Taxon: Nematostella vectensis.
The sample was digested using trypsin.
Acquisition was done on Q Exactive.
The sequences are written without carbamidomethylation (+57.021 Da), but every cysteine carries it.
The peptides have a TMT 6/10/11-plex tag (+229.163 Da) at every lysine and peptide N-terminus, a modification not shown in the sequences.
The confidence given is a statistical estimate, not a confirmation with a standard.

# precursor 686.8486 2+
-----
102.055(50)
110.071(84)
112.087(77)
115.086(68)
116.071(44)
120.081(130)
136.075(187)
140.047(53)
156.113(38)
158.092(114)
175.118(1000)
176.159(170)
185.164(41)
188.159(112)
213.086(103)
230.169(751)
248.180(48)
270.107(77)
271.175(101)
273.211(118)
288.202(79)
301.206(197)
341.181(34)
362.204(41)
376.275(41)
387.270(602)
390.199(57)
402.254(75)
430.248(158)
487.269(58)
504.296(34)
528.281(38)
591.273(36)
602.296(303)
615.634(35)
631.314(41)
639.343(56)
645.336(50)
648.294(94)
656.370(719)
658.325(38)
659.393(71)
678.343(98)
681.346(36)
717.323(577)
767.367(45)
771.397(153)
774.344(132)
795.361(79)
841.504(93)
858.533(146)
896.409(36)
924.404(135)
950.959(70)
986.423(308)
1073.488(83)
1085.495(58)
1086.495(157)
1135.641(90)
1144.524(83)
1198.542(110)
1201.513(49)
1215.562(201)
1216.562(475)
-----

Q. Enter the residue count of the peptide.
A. 11 residues long.

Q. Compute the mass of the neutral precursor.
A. 1371.683 Da; that is (m/z − 1.00728) times 2.

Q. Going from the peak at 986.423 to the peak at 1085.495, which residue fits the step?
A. They sit 99.072 apart, and that matches valine (V) (residue mass 99.068).

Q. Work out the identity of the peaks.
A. 175.118 y1 +R; 288.202 y2 +L; 387.270 y3 +V; 656.370 y6 +GPD; 771.397 y7 +D; 301.206 b1 +A; 430.248 b2 +E; 487.269 b3 +G; 602.296 b4 +D; 717.323 b5 +D; 774.344 b6 +G; 986.423 b8 +PD; 1085.495 b9 +V; 158.092 y1-17; 271.175 y2-17; 639.343 y6-17; 273.211 a1; 402.254 a2; 213.086 int. PD; 270.107 int. DGP; 102.055 immonium E; 112.087 immonium R-17; 230.169 cleaved tag

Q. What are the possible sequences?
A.
- AEGDDGPDVLR, 99%

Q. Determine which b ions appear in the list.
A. b1, b2, b3, b4, b5, b6, b8 and b9.